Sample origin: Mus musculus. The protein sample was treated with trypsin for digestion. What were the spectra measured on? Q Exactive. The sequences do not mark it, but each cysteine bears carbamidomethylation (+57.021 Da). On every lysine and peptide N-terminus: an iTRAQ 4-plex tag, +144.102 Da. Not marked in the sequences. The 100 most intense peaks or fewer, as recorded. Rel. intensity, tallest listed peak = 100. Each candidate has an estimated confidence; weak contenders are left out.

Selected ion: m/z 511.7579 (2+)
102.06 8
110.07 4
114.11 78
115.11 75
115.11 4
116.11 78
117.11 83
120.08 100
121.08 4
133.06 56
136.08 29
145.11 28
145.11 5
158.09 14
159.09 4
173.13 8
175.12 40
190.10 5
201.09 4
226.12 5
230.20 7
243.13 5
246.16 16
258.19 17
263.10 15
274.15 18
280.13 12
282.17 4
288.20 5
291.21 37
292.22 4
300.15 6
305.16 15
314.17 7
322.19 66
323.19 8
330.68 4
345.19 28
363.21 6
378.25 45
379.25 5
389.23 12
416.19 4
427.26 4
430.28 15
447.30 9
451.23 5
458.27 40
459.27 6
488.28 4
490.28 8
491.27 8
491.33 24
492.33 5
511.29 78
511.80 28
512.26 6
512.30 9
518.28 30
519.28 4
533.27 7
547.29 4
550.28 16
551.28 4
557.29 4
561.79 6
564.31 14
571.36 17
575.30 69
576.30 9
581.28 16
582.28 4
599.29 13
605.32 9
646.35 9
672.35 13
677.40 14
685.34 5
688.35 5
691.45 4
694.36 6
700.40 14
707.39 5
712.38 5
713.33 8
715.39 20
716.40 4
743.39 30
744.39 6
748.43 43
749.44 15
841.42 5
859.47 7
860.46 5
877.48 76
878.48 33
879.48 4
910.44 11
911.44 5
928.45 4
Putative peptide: IMEGPAFN, probability 0.99
PTMs: only the fixed ones; Formula: C43[13C]3H71N10[15N]O13S; Matched intensity: 43%; Cleavages seen: 7 of 7; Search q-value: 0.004; Taxon: Mus musculus; Measured neutral mass: 1021.501 Da; Cleavage: one end was not made by the enzyme
Fragment ions: 120.08 [imm(F)], 117.11 [tag reporter], 116.11 [tag reporter], 114.11 [tag reporter], 115.11 [tag reporter], 575.30 [b4], 133.06 [y1], 518.28 [b3], 743.39 [b6], 145.11 [cleaved tag], 715.39 [a6], 258.19 [b1], 263.10 [y2-NH3], 672.35 [b5], 389.23 [b2], 280.13 [y2], 576.30 [b4 isotope], 102.06 [imm(E)], 490.28 [a3], 230.20 [a1], 744.39 [b6 isotope], 226.12 [GPA internal], 121.08 [imm(F) isotope], 519.28 [b3 isotope], 716.40 [a6 isotope], 115.11 [tag reporter], 557.29 [b4-H2O]